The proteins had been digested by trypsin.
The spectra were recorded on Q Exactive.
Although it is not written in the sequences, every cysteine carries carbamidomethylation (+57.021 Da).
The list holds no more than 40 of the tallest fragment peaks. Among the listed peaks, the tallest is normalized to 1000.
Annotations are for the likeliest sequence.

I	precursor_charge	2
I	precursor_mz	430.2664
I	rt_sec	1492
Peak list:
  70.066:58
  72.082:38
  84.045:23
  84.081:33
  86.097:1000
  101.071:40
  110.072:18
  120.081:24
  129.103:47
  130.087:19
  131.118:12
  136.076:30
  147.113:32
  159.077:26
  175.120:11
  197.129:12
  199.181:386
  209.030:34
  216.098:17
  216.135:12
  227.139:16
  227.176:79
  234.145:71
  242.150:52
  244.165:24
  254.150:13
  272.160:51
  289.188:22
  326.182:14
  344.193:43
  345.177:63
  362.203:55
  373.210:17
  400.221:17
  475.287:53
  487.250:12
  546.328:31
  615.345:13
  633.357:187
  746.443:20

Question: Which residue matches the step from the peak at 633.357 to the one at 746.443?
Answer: Here the gap is 113.086, a match for leucine or isoleucine (L/I) with its residue mass of 113.084.

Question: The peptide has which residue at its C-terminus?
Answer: K = lysine.

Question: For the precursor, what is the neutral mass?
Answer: First m/z − 1.00728, then × 2: 858.518 Da.

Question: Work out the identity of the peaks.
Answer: 147.113 -> y1+ +K; 234.145 -> y2+ +S; 362.203 -> y3+ +Q; 475.287 -> y4+ +L; 546.328 -> y5+ +A; 633.357 -> y6+ +S; 746.443 -> y7+ +L; 227.176 -> b2+ +LL; 129.103 -> y1-H2O+; 130.087 -> y1-NH3+; 216.135 -> y2-H2O+; 344.193 -> y3-H2O+; 345.177 -> y3-NH3+; 615.345 -> y6-H2O+; 199.181 -> a2+; 159.077 -> SA internal; 216.098 -> QS internal; 242.150 -> LQ internal; 254.150 -> LSA-H2O internal; 272.160 -> LSA internal; 400.221 -> SALQ internal; 84.045 -> imm(Q-NH3); 84.081 -> imm(K-NH3); 86.097 -> imm(L/I); 101.071 -> imm(Q)

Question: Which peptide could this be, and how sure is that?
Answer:
1) LLSALQSK (confidence 0.99)

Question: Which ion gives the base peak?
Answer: You are looking at imm(L/I) at m/z 86.097, which corresponds to the immonium ion of leucine or isoleucine.

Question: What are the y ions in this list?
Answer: y1, y2, y3, y4, y5, y6 and y7.

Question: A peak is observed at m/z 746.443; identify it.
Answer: Ion: y7+. m/z: 746.443. Corresponds to the last 7 residues (LSALQSK), charge 1+.